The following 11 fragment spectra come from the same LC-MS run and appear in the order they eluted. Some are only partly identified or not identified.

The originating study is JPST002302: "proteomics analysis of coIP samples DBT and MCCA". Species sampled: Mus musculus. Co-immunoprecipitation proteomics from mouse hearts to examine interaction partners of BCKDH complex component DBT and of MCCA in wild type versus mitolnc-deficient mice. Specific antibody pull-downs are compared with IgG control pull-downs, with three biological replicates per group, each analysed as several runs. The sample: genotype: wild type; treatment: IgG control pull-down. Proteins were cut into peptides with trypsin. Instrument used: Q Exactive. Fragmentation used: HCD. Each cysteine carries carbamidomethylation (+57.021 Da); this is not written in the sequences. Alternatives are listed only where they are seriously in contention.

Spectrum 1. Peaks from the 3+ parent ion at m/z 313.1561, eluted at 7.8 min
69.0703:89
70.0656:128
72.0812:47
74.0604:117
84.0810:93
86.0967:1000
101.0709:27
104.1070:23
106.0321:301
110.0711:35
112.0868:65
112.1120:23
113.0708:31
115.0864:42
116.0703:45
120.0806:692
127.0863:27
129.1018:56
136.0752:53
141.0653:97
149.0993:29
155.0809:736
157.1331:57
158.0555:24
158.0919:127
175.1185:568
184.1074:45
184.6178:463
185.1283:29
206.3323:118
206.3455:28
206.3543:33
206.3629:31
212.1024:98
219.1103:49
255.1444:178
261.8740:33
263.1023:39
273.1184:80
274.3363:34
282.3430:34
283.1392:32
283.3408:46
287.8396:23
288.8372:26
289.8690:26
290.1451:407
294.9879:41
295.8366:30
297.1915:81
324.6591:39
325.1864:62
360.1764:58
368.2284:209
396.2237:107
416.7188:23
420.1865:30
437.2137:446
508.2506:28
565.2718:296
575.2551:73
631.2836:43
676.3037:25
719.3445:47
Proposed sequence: FAACVVDR
Est. probability: 85%
Lower-ranked matches: none
Modifications: only the fixed ones
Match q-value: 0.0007
Source protein: Neuronal acetylcholine receptor subunit alpha-7 (Chrna7, P49582)
Organism: Mus musculus
Observed mass: 936.446 Da
Order not fixed by the main ion series: F1-A2, C4-D7
Assignments: 72.0812: Imm-V | 112.0868: Imm-R-NH3 | 120.0806: Imm-F | 158.0919: y_1-NH3 | 175.1185: y_1 | 219.1103: b_2 | 273.1184: y_2-NH3 | 290.1451: b_3 | 324.6591: y_5++ | 360.1764: y_6++ | 631.2836: y_5-NH3 | 719.3445: y_6

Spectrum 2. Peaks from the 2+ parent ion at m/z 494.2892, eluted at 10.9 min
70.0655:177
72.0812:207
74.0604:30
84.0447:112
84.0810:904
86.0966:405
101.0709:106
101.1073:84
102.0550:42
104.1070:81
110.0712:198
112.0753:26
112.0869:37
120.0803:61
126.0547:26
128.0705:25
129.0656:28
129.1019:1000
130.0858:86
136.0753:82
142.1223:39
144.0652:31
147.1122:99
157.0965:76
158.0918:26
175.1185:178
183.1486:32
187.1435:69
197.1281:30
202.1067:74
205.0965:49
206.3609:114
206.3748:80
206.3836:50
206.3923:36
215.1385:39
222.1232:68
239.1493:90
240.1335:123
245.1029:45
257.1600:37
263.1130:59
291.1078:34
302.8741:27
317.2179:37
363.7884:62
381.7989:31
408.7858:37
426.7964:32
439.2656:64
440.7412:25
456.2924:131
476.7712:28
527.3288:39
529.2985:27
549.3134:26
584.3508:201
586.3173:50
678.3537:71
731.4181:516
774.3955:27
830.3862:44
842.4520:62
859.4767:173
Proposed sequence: KQFGAPLAR
Est. probability: 99%
Lower-ranked matches: none
Modifications: none
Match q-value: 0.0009
Source protein: Isobutyryl-CoA dehydrogenase, mitochondrial (Acad8, Q9D7B6)
Organism: Mus musculus
Observed mass: 986.564 Da
Order not fixed by the main ion series: P6-A8
Assignments: 70.0655: Imm-P | 84.0447: Imm-Q-NH3 | 84.0810: Imm-K-NH3 | 86.0966: Imm-L/I | 101.0709: Imm-Q | 101.1073: a_1 | 112.0869: Imm-R-NH3 | 120.0803: Imm-F | 158.0918: y_1-NH3 | 175.1185: y_1 | 222.1232: b_4-H2O++ | 239.1493: b_2-H2O | 240.1335: b_2-NH3 | 257.1600: b_2 | 439.2656: y_4-NH3 | 456.2924: y_4 | 527.3288: y_5 | 584.3508: y_6 | 731.4181: y_7 | 842.4520: y_8-NH3 | 859.4767: y_8

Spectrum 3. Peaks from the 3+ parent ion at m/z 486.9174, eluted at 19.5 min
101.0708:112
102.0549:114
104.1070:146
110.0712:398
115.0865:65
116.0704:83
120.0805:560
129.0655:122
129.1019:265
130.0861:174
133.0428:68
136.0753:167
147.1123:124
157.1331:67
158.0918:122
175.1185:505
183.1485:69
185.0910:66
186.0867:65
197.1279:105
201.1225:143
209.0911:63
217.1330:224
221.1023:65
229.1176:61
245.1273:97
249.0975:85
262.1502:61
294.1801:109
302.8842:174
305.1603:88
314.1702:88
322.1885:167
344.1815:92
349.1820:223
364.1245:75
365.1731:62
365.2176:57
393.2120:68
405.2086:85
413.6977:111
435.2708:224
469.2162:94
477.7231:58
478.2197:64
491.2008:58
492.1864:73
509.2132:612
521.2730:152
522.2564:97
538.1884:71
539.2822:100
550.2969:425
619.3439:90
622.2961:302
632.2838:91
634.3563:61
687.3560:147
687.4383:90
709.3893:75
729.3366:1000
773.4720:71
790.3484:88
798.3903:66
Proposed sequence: QPIAEIGQICSSR
Est. probability: 99%
Lower-ranked matches: none
Modifications: only the fixed ones
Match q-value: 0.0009
Source protein: Cysteine desulfurase (Nfs1, Q9Z1J3)
Organism: Mus musculus
Observed mass: 1457.730 Da
Order not fixed by the main ion series: Q1-E5, I6-G7
Assignments: 101.0708: a_1 | 102.0549: Imm-E | 133.0428: Imm-C(cam) | 158.0918: y_1-NH3 | 175.1185: y_1 | 209.0911: b_2-NH3 | 262.1502: y_2 | 314.1702: int(IAE) | 349.1820: y_3 | 393.2120: b_4-NH3 | 491.2008: y_4-H2O | 492.1864: y_4-NH3 | 509.2132: y_4 | 521.2730: b_5-H2O | 522.2564: b_5-NH3 | 539.2822: b_5 | 622.2961: y_5 | 634.3563: b_6-H2O | 709.3893: b_7 | 790.3484: y_7-NH3

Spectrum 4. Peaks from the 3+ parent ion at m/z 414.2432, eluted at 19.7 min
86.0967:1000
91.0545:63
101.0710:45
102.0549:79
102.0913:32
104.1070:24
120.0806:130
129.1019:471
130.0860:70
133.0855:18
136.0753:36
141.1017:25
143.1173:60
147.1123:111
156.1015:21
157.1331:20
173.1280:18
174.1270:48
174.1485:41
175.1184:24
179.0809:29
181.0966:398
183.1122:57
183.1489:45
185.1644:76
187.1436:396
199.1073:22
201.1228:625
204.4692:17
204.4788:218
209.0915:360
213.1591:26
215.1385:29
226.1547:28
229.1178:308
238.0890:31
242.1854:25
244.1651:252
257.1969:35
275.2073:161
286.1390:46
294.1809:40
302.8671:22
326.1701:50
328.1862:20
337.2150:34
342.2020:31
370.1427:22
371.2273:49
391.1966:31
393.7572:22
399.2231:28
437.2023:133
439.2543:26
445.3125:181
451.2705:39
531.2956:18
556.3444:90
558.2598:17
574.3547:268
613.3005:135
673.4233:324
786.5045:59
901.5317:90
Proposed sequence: EPIDIVEGIKK
Est. probability: 99%
Lower-ranked matches: none
Modifications: none
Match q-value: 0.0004
Source protein: Succinate--CoA ligase [ADP-forming] subunit beta, mitochondrial (Sucla2, Q9Z2I9)
Organism: Mus musculus
Observed mass: 1239.708 Da
Order not fixed by the main ion series: P2-I3, G8-I9
Assignments: 86.0967: Imm-L/I | 102.0549: a_1 | 129.1019: y_1-H2O | 130.0860: y_1-NH3 | 147.1123: y_1 | 185.1644: int(IV-CO) | 199.1073: a_2 | 201.1228: int(ID-CO) | 209.0915: b_2-H2O | 213.1591: int(IV) | 229.1178: int(ID) | 242.1854: int(IK) | 257.1969: y_2-H2O | 275.2073: y_2 | 286.1390: int(VEG) | 326.1701: int(PID) | 328.1862: int(DIV) | 337.2150: y_6++ | 342.2020: int(IDI) | 371.2273: y_10+++ | 393.7572: y_7++ | 399.2231: int(IVEG) | 437.2023: b_4-H2O | 439.2543: int(PIDI) | 445.3125: y_4 | 451.2705: y_8++ | 556.3444: y_10++ | 574.3547: y_5 | 673.4233: y_6 | 786.5045: y_7 | 901.5317: y_8

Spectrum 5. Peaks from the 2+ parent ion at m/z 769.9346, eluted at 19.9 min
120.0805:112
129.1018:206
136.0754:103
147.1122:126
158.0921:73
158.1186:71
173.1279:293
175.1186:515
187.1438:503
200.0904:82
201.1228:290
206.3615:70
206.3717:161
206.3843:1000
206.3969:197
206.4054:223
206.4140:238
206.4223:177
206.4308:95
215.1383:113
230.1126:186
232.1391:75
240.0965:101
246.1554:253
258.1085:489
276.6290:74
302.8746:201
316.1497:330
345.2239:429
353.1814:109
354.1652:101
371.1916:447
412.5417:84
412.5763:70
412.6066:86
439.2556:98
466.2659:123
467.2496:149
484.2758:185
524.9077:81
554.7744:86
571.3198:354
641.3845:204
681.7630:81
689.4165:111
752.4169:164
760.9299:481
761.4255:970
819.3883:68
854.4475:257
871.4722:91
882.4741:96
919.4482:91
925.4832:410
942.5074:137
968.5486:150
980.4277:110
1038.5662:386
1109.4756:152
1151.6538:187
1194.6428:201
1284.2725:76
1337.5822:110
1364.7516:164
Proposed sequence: QELLLAGSRPELGR
Est. probability: 99%
Lower-ranked matches: none
Modifications: none
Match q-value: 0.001
Source protein: Laforin (Epm2a, Q9WUA5)
Organism: Mus musculus
Observed mass: 1537.855 Da
Order not fixed by the main ion series: Q1-E2, G7-R9, P10-E11
Assignments: 158.0921: y_1-NH3 | 175.1186: y_1 | 230.1126: a_2 | 232.1391: y_2 | 240.0965: b_2-H2O | 258.1085: b_2 | 345.2239: y_3 | 353.1814: b_3-H2O | 354.1652: b_3-NH3 | 371.1916: b_3 | 466.2659: b_4-H2O | 467.2496: b_4-NH3 | 484.2758: b_4 | 571.3198: y_5 | 641.3845: y_12++ | 760.9299: prec-H2O++ | 761.4255: prec-NH3++ | 854.4475: y_8-NH3 | 871.4722: y_8 | 925.4832: y_9-NH3 | 942.5074: y_9 | 968.5486: b_9 | 1038.5662: y_10-NH3 | 1151.6538: y_11-NH3 | 1194.6428: b_11 | 1364.7516: b_13

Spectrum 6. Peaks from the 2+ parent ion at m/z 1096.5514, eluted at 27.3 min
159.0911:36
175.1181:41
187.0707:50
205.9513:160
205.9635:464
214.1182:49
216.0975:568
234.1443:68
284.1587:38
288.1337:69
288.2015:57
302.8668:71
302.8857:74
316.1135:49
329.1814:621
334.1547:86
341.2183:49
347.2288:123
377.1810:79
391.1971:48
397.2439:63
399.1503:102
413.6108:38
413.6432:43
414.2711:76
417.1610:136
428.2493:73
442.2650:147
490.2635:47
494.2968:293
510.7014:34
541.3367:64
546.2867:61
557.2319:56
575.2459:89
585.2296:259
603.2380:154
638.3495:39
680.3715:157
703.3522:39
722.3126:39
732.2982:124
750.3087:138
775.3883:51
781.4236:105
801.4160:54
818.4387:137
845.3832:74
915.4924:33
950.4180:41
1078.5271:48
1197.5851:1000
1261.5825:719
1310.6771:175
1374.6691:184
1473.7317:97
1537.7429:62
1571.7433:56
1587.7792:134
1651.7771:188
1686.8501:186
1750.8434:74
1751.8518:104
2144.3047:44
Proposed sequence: TNLIVNYLPQNM(+15.99)TQEELR
Est. probability: 99%
Lower-ranked matches: none
Modifications: oxidation on M12
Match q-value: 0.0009
Source protein: ELAV-like protein 1 (Elavl1, P70372)
Organism: Mus musculus
Observed mass: 2191.088 Da
Order not fixed by the main ion series: T1-N2, P9-M12, T13-Q14
Assignments: 175.1181: y_1 | 216.0975: b_2 | 288.2015: y_2 | 329.1814: b_3 | 341.2183: int(NLI) | 377.1810: int(VNY) | 391.1971: int(NYL) | 414.2711: a_4 | 442.2650: b_4 | 490.2635: int(IVNY) | 541.3367: b_5 | 546.2867: y_4 | 638.3495: b_6-NH3 | 775.3883: y_6 | 801.4160: b_7-NH3 | 818.4387: b_7 | 1197.5851: y_10-CH4SO | 1261.5825: y_10 | 1374.6691: y_11 | 1473.7317: y_12-CH4SO | 1537.7429: y_12 | 1587.7792: y_13-CH4SO | 1651.7771: y_13 | 1686.8501: y_14-CH4SO | 1750.8434: y_14 | 1751.8518: y_14 isotope

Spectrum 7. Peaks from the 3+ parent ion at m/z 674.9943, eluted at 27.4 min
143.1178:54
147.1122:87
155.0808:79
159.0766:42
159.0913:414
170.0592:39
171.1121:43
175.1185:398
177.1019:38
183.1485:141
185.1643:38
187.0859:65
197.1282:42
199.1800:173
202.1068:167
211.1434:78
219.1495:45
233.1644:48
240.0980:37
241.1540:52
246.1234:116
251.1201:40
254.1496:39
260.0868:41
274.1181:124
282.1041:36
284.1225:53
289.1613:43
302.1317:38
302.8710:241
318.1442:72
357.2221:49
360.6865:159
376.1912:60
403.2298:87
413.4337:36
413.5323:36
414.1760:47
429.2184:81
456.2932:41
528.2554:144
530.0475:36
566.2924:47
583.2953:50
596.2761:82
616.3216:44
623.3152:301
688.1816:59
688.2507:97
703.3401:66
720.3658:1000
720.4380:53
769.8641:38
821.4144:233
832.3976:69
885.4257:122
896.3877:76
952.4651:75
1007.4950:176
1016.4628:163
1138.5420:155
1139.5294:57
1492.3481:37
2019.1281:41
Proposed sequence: AVYHGM(+15.99)PLMWTPGYLDR
Est. probability: 90%
Lower-ranked matches: none
Modifications: oxidation on M6
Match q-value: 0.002
Source protein: Small ribosomal subunit protein mS27 (Mrps27, Q8BK72)
Organism: Mus musculus
Observed mass: 2021.961 Da
Order not fixed by the main ion series: A1-V2, Y3-G5, M6-L8, L15-D16
Assignments: 143.1178: a_2 | 155.0808: int(PG) | 159.0913: Imm-W | 171.1121: b_2 | 175.1185: y_1 | 183.1485: int(PL-CO) | 211.1434: int(PL) | 318.1442: int(PGY) | 360.6865: y_6++ | 403.2298: y_3 | 528.2554: b_5 | 566.2924: y_4 | 623.3152: y_5 | 703.3401: y_6-NH3 | 720.3658: y_6 | 821.4144: y_7 | 885.4257: b_8 | 952.4651: b_9-CH4SO | 1007.4950: y_8 | 1016.4628: b_9 | 1138.5420: y_9

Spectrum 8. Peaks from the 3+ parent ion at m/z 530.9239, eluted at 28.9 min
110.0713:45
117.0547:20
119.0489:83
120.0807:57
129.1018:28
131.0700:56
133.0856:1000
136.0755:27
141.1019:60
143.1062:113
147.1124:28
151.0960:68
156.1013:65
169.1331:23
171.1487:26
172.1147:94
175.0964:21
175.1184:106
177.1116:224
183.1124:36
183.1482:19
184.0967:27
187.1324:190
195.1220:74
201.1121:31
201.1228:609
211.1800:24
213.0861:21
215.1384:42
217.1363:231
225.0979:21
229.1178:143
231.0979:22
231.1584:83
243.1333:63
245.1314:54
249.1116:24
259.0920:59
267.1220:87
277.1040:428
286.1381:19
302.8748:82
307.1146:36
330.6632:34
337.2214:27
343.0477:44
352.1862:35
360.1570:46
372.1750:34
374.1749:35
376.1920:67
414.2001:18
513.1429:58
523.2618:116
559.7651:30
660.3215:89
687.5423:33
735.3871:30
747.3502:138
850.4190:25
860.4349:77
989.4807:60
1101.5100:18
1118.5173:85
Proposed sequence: DIMIEELSHFSNR
Est. probability: 99%
Lower-ranked matches: none
Modifications: none
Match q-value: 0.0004
Source protein: Myozenin-2 (Myoz2, Q9JJW5)
Organism: Mus musculus
Observed mass: 1589.750 Da
Order not fixed by the main ion series: D1-I2, S11-N12
Assignments: 110.0713: Imm-H | 120.0807: Imm-F | 175.1184: y_1 | 201.1228: a_2 | 229.1178: b_2 | 330.6632: y_5++ | 360.1570: b_3 | 372.1750: int(IEE) | 374.1749: y_6++ | 376.1920: y_3 | 523.2618: y_4 | 559.7651: y_9++ | 660.3215: y_5 | 747.3502: y_6 | 860.4349: y_7 | 989.4807: y_8 | 1118.5173: y_9

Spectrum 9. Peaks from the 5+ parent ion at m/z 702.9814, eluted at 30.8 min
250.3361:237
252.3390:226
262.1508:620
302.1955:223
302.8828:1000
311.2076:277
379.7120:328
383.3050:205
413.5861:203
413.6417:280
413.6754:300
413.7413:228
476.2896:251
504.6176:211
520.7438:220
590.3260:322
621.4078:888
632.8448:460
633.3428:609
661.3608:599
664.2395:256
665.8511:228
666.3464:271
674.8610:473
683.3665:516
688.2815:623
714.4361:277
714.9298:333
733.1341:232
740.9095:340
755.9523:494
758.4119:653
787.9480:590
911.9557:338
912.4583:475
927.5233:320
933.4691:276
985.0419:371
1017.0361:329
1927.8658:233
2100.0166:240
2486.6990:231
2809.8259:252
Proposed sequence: unassigned
Observed mass: 3509.871 Da

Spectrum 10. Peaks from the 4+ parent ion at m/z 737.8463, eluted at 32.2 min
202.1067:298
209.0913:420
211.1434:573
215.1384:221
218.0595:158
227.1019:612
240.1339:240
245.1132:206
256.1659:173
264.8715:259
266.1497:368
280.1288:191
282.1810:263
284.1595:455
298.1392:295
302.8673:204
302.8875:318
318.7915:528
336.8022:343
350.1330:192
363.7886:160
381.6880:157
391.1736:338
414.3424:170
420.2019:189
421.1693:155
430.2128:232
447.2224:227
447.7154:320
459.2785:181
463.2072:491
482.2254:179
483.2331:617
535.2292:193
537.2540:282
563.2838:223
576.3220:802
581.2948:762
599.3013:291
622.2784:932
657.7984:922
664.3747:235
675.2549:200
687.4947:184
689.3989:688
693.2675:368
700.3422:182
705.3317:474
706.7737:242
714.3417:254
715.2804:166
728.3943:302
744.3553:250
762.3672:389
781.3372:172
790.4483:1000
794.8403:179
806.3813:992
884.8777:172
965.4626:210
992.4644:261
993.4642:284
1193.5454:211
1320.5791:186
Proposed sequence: RGHDAPM(+15.99)IAYDALLASGSNWTELCQR
Est. probability: 90%
Lower-ranked matches: none
Modifications: oxidation on M7
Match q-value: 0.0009
Source protein: Inactive ADP-ribosyltransferase ARH2 (Adprhl1, Q8BGK2)
Organism: Mus musculus
Observed mass: 2947.356 Da
Order not fixed by the main ion series: R1-A5, P6-M7, Y10-D11, L14-G17, S18-N19, E22-L23, C24-R26
Assignments: 350.1330: int(AYD) | 391.1736: b_7++ | 421.1693: int(AYDA) | 447.7154: b_8++ | 463.2072: y_3 | 483.2331: b_9++ | 537.2540: b_5 | 622.2784: b_11++ | 657.7984: b_12++ | 705.3317: y_5 | 714.3417: b_13++ | 762.3672: b_14-NH3++ | 781.3372: b_7 | 806.3813: y_6 | 965.4626: b_9 | 992.4644: y_7 | 993.4642: y_7 isotope | 1193.5454: y_9

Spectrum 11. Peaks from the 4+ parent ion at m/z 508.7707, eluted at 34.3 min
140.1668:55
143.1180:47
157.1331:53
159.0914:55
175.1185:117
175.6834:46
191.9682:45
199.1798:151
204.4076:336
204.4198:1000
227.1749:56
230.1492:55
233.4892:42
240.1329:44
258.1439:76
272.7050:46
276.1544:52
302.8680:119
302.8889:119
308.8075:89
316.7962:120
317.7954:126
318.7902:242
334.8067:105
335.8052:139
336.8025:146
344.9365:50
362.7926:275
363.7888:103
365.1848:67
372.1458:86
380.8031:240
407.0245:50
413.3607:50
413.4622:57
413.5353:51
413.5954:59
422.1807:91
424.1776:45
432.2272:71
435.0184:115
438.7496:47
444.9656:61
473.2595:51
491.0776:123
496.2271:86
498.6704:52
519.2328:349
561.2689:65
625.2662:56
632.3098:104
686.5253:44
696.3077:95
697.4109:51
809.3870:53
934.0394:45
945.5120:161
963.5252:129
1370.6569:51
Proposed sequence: LLVEHQGVSFLLAEMAM(+15.99)K
Est. probability: 85%
Lower-ranked matches: none
Modifications: oxidation on M17
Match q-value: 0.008
Source protein: Medium-chain specific acyl-CoA dehydrogenase, mitochondrial (Acadm, P45952)
Organism: Mus musculus
Observed mass: 2031.054 Da
Order not fixed by the main ion series: V3-V8, F10-L11, A16-K18
Assignments: 199.1798: a_2 | 227.1749: b_2 | 230.1492: y_2-CH4SO | 365.1848: y_3 | 432.2272: y_4-CH4SO | 438.7496: b_8++ | 473.2595: b_9-H2O++ | 496.2271: y_4 | 561.2689: y_5-CH4SO | 625.2662: y_5 | 632.3098: y_6-CH4SO | 696.3077: y_6 | 809.3870: y_7 | 945.5120: b_9-H2O | 963.5252: b_9